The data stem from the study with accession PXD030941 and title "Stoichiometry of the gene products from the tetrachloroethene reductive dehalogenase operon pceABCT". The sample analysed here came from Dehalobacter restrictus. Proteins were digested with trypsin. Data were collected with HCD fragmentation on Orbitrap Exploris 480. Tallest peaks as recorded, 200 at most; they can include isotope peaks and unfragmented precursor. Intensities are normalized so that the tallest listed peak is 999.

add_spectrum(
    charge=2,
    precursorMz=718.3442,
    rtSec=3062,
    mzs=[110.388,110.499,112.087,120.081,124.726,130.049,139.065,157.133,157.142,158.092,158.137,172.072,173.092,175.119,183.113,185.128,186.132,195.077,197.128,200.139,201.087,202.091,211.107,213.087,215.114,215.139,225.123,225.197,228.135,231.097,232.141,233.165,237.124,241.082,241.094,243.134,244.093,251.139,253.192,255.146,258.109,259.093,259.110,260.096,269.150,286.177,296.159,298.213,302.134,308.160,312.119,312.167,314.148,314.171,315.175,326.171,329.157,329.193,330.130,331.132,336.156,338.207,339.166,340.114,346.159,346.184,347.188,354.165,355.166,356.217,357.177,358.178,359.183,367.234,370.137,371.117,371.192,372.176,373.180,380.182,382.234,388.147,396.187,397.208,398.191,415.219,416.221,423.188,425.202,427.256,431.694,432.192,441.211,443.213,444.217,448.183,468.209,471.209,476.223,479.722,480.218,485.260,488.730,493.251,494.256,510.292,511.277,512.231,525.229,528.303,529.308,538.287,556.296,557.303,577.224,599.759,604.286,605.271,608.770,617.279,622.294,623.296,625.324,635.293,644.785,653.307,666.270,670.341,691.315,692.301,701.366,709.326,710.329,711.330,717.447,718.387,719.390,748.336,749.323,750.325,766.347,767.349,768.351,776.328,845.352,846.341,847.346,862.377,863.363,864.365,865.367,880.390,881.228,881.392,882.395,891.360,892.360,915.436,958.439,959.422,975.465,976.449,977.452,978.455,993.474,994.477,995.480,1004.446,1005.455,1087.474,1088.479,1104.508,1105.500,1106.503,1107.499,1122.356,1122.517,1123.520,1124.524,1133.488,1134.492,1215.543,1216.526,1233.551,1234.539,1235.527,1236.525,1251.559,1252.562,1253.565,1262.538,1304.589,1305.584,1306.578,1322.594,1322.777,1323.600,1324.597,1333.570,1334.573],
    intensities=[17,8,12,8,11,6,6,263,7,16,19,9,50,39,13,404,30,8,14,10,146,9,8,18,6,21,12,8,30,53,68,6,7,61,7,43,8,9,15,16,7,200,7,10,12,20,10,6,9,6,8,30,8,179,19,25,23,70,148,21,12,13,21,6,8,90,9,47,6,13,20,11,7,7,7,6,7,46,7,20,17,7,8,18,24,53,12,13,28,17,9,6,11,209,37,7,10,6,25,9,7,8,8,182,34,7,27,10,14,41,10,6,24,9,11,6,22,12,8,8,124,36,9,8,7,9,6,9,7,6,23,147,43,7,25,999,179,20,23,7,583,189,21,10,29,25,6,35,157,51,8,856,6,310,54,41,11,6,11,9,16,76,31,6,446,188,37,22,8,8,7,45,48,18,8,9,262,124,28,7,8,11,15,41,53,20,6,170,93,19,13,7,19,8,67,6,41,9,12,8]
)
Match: LAEELNGSEFNGR
Certainty: near certain
Other possibilities: -
Matched intensity: 77%; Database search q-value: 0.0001; Protein: RNA-binding protein (GQ588_03120, A0A857DFX5); Location: 59-71; Organism: Dehalobacter restrictus; Neutral mass: 1434.674 Da
Matched peaks: 112.087 imm(R-NH3), 120.081 imm(F), 157.133 a2, 158.092 y1-NH3, 158.137 a2 iso1, 172.072 NG internal, 173.092 AE-CO internal, 175.119 y1, 185.128 b2, 186.132 b2 iso1, 200.139 LN-CO internal, 201.087 AE internal, 202.091 AE internal iso1, 215.114 y2-NH3, 215.139 EL-CO internal, 225.123 EL-H2O internal, 228.135 LN internal, 231.097 EE-CO internal, 232.141 y2, 241.082 EE-H2O internal, 243.134 EL internal, 259.093 EE internal, 260.096 EE internal iso1, 286.177 a3, 296.159 b3-H2O, 312.119 AEE-H2O internal, 314.171 b3, 315.175 b3 iso1, 329.157 y3-NH3, 330.130 AEE internal, 331.132 AEE internal iso1, 339.166 ELN-H2O internal, 346.159 y6-H2O^2, 346.184 y3, 347.188 y3 iso1, 354.165 EEL-H2O internal, 355.166 EEL-H2O internal iso1, 357.177 ELN internal, 358.178 ELN internal iso1, 372.176 EEL internal, 373.180 EEL internal iso1, 388.147 NGSE internal, 415.219 a4, 416.221 a4 iso1, 425.202 b4-H2O, 431.694 y8-H2O^2, 432.192 y8-H2O^2 iso1, 443.213 b4, 444.217 b4 iso1, 448.183 EFNG internal, 476.223 y4-NH3, 488.730 y9-NH3^2, 493.251 y4, 494.256 y4 iso1, 528.303 a5, 529.308 a5 iso1, 538.287 b5-H2O, 556.296 b5, 557.303 b5 iso1, 604.286 y5-H2O, 605.271 y5-NH3, 617.279 y11-H2O^2, 622.294 y5, 623.296 y5 iso1, 653.307 b6-NH3, 670.341 b6, 691.315 y6-H2O, 692.301 y6-NH3, 709.326 y6, 710.329 y6 iso1, 711.330 y6 iso2, 748.336 y7-H2O, 749.323 y7-NH3, 750.325 y7-NH3 iso1, 766.347 y7, 767.349 y7 iso1, 768.351 y7 iso2, 862.377 y8-H2O, 863.363 y8-NH3, 864.365 y8-NH3 iso1, 865.367 y8-NH3 iso2, 880.390 y8, 881.392 y8 iso1, 882.395 y8 iso2, 975.465 y9-H2O, 976.449 y9-NH3, 977.452 y9-NH3 iso1, 978.455 y9-NH3 iso2, 993.474 y9, 994.477 y9 iso1, 995.480 y9 iso2, 1104.508 y10-H2O, 1105.500 y10-NH3, 1106.503 y10-NH3 iso1, 1107.499 y10-NH3 iso2, 1122.517 y10, 1123.520 y10 iso1, 1124.524 y10 iso2, 1233.551 y11-H2O, 1234.539 y11-NH3, 1251.559 y11, 1252.562 y11 iso1, 1253.565 y11 iso2, 1304.589 y12-H2O, 1322.594 y12, 1323.600 y12 iso1, 1324.597 y12 iso2